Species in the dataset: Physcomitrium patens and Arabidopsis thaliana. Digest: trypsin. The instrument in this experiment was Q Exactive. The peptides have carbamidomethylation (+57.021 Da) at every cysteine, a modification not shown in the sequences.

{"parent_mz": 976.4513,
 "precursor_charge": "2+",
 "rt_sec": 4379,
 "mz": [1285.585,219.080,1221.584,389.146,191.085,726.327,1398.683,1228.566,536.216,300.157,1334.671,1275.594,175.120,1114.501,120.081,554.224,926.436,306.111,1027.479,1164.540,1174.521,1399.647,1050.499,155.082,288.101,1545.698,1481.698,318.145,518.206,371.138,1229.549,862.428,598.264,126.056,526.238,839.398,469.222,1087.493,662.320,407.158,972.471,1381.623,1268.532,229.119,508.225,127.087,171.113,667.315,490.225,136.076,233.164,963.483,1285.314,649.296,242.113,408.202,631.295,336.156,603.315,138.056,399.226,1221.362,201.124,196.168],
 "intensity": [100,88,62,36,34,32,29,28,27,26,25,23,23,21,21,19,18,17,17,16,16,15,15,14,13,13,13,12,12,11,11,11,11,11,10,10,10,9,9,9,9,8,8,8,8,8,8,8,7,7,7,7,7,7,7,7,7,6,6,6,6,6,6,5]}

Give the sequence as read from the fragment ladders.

Since the precursor at m/z 976.4513 has charge 2+, its neutral mass is 1950.888 Da.

y series, C-terminal end first, starting from the mass of water plus a proton (19.018):
y1 175.120: +156.102 = R
y3 469.222: +294.102 = perhaps F + M(+15.99), or M + Y (order unknown)
y4 598.264: +129.042 = E
y5 726.327: +128.063 = Q
y6 839.398: +113.071 = L/I
y7 926.436: +87.038 = S
y8 1027.479: +101.043 = T
y9 1114.501: +87.022 = S
y11 1285.585: +171.084 = perhaps G + N (order unknown)
y12 1398.683: +113.098 = L/I
From: last y ion; to: whole peptide (MH+); difference: 553.21 = an unread stretch

b-ion ladder, read starting at the N-terminus, from a single proton (1.007):
b2 219.080: +218.073 = perhaps A + M(+15.99), or M + S (order unknown)
b3 306.111: +87.031 = S
b4 407.158: +101.047 = T
b5 554.224: +147.066 = F
b6 667.315: +113.091 = L/I

These steps get as far as {218.073}STFL{171.084}STSLQE{294.102}R, leaving the gaps open. Mass does not tell L from I, so L stands for either.

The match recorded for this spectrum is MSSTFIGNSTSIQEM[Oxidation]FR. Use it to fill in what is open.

218.073 = MS (calculated 218.073)
171.084 = GN (calculated 171.064)
294.102 = M[Oxidation]F (calculated 294.104)
The peptide's calculated mass is 1950.882 Da.

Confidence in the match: very high, 99%
Identified fragments:
1285.585 y11
219.080 b2
1221.584 y11-CH4SO
389.146 b4-H2O
191.085 a2
726.327 y5
1398.683 y12
1228.566 y10
536.216 b5-H2O
1334.671 y12-CH4SO
175.120 y1
1114.501 y9
120.081 imm. F
554.224 b5
926.436 y7
306.111 b3
1027.479 y8
288.101 b3-H2O
318.145 internal-STF-H2O
598.264 y4
839.398 y6
469.222 y3
407.158 b4
1381.623 y12-NH3
171.113 internal-IG
667.315 b6
963.483 y8-CH4SO
649.296 b6-H2O
336.156 internal-STF
201.124 internal-SI